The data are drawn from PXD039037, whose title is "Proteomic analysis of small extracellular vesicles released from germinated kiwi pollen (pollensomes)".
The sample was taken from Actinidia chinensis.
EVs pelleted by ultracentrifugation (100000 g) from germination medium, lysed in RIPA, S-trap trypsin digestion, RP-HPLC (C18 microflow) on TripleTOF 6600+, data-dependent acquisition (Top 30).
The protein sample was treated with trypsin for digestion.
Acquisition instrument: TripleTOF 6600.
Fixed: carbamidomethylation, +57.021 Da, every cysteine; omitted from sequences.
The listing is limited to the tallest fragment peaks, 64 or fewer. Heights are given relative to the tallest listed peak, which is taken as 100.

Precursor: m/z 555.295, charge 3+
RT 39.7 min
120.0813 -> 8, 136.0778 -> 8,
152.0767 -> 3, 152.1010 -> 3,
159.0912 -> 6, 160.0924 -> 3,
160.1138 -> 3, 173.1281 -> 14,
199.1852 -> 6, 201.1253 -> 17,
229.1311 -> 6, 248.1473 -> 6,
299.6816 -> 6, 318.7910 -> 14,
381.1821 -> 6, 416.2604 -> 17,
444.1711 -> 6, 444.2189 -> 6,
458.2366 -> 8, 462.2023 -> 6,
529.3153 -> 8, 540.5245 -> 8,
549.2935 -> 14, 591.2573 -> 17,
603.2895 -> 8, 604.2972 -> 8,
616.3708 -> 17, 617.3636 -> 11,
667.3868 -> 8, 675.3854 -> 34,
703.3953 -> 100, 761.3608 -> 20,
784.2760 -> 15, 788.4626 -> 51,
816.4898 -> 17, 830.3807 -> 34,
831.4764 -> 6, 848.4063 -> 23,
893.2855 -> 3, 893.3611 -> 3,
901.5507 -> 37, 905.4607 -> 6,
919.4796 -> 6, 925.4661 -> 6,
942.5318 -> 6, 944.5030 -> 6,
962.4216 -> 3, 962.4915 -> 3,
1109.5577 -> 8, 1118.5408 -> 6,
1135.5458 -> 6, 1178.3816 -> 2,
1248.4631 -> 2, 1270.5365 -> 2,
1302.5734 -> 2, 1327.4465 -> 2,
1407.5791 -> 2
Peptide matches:
  TPMGGFLGSLSSLPATK [high]
Chemical formula: C74H122N18O23S
Monoisotopic mass: 1662.8651 Da
Intensity explained: 45%
Bonds covered: 6 of 16
Order not shown by the fragments: T1-F6, L7-G8, L13-K17
Annotated peaks: 616.3708: y6; 703.3953: y7; 816.4898: y8; 591.2573: b6; 761.3608: b8; 848.4063: b9; 1135.5458: b12; 299.6816: y6-H2O²⁺; 942.5318: y10-H2O; 830.3807: b9-H2O; 549.2935: precursor-H2O³⁺; 173.1281: internal-SL-CO; 201.1253: internal-SL; 120.0813: F immonium